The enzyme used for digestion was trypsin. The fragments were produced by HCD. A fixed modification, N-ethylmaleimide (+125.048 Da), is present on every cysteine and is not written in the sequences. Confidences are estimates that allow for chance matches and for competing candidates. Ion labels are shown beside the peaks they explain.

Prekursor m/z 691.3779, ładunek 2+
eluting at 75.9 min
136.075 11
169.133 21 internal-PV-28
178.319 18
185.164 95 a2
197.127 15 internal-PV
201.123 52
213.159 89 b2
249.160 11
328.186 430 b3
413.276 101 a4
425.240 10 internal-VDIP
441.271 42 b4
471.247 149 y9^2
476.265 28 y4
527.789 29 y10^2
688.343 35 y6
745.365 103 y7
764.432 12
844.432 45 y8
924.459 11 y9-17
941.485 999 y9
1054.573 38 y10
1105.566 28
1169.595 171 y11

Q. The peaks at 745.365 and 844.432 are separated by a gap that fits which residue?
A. Difference 99.067, in line with valine (V) (residue mass 99.068).

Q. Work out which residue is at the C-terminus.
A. The residue is arginine (R).

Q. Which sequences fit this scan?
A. IVDIPVGPDMLGR
How sure: secure, 99%
Not ruled out: nothing close